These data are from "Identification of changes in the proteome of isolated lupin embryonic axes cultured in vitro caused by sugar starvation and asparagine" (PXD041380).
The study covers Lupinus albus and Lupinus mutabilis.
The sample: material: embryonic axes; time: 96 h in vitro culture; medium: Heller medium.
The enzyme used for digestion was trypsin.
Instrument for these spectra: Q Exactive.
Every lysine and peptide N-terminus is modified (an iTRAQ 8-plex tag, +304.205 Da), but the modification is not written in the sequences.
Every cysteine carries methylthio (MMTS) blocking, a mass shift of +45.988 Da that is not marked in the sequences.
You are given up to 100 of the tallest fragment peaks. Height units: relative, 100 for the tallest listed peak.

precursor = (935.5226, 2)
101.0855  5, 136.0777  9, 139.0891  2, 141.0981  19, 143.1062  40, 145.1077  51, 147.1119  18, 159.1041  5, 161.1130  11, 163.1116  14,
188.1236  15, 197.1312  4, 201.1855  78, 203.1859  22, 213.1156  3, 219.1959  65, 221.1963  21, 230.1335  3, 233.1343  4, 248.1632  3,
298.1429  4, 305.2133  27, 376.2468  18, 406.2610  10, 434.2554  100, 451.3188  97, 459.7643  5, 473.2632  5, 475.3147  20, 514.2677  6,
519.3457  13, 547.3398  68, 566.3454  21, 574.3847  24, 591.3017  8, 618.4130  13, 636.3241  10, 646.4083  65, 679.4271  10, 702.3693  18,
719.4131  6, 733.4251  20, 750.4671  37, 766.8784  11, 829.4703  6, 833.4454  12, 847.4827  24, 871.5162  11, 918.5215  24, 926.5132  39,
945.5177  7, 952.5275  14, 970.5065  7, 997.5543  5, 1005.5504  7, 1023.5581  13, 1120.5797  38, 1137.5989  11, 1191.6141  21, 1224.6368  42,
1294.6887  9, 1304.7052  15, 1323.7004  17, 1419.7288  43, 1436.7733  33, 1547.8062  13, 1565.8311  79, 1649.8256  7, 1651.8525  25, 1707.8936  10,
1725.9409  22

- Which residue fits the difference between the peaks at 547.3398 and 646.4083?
  Delta = 99.0685; match: valine (V) (residue mass 99.0684).

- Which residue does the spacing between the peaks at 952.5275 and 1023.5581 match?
  For a gap of 71.0306, the match is alanine (A), with residue mass 71.0371.

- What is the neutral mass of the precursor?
  Subtract 1.00728 from the m/z and multiply the result by 2: 1869.031 Da.

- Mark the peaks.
  451.3188 = y1 +K, 566.3454 = y2 +D, 679.4271 = y3 +L, 750.4671 = y4 +A, 952.5275 = y6 +SD, 1023.5581 = y7 +A, 1137.5989 = y8 +N, 1224.6368 = y9 +S, 1323.7004 = y10 +V, 434.2554 = b1 +E, 547.3398 = b2 +L, 646.4083 = b3 +V, 847.4827 = b5 +SN, 918.5215 = b6 +A, 1005.5504 = b7 +S, 1120.5797 = b8 +D, 1191.6141 = b9 +A, 1304.7052 = b10 +L, 1419.7288 = b11 +D, 829.4703 = b5-H2O, 406.2610 = a1, 519.3457 = a2, 618.4130 = a3, 926.5132 = p-H2O²⁺, 305.2133 = whole tag

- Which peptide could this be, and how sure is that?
  ELVSNASDALDK (very strong)

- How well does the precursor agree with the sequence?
  Calculated m/z 935.5225 implies an error of +0.1 ppm.